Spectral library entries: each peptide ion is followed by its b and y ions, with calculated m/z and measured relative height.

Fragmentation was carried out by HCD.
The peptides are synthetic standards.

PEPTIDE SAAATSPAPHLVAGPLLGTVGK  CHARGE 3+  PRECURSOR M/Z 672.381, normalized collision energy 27
	147.113;3 y1
	159.076;63 b2
	204.134;8 y2
	230.114;74 b3
	301.151;25 b4
	303.203;4 y3
	392.750;3 y8++
	402.198;10 b5
	404.250;1 y4
	421.261;1 y9++
	461.272;8 y5
	489.230;4 b6
	574.356;4 y6
	631.385;3 y13++
	679.911;36 y14++
	715.430;4 y15++
	763.956;94 y16++
	784.493;8 y8
	807.472;70 y17++
	841.514;18 y9
	857.996;100 y18++
	893.515;64 y19++
	912.551;20 y10
	929.033;60 y20++
	1011.620;14 y11
	1124.704;6 y12
	1261.763;1 y13
	1358.815;3 y14

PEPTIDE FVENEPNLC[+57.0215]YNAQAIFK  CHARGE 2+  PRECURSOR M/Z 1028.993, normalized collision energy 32
	147.113;18 y1
	247.144;62 b2
	294.181;58 y2
	376.187;25 b3
	407.265;18 y3
	478.302;30 y4
	490.230;20 b4
	606.361;19 y5
	619.272;42 b5
	671.335;2 y11++
	677.398;25 y6
	716.325;1 b6
	719.861;34 y12++
	791.441;28 y7
	830.368;1 b7
	943.452;5 b8
	954.504;33 y8
	1114.535;46 y9
	1227.619;16 y10
	1341.662;8 y11
	1438.715;100 y12
	1451.626;1 b12
	1567.757;6 y13
	1681.800;5 y14

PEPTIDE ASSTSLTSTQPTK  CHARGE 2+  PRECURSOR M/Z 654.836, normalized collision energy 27
	147.113;7 y1
	159.076;18 b2
	246.108;4 b3
	248.160;3 y2
	345.213;60 y3
	347.156;6 b4
	434.188;4 b5
	438.245;2 y8++
	473.272;8 y4
	481.761;1 y9++
	532.285;5 y10++
	547.272;5 b6
	574.320;16 y5
	575.801;4 y11++
	619.317;5 y12++
	648.320;6 b7
	661.352;49 y6
	735.352;3 b8
	762.399;100 y7
	836.400;3 b9
	875.483;48 y8
	962.515;68 y9
	964.458;6 b10
	1063.563;27 y10
	1150.595;17 y11
	1237.627;2 y12

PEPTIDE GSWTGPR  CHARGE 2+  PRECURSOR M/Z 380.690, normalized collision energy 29
	145.061;10 b2
	175.119;9 y1
	272.172;7 y2
	308.664;2 y5++
	329.193;51 y3
	331.140;1 b3
	430.241;100 y4
	616.320;33 y5

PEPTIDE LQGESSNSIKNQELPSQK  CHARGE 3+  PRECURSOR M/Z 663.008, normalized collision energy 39
	147.113;12 y1
	242.150;23 b2
	275.171;12 y2
	299.171;5 b3
	362.203;22 y3
	459.256;100 y4
	472.246;1 y8++
	536.293;3 y9++
	572.340;16 y5
	693.373;1 y12++
	701.383;6 y6
	736.889;1 y13++
	780.405;2 y14++
	829.441;3 y7
	873.437;3 y16++
	943.484;13 y8
	1071.579;12 y9
	1184.663;3 y10
	1271.695;2 y11
	1385.738;1 y12

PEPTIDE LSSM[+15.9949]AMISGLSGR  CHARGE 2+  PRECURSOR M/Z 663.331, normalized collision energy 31
	175.119;5 y1
	201.123;10 b2
	232.140;6 y2
	288.155;4 b3
	319.172;14 y3
	432.257;5 y4
	435.191;4 b4
	489.278;29 y5
	519.757;4 y10++
	563.273;2 y11++
	576.310;100 y6
	637.268;8 b6
	689.394;84 y7
	750.352;2 b7
	820.435;70 y8
	891.472;77 y9
	1038.507;8 y10
	1125.539;10 y11
	1212.571;7 y12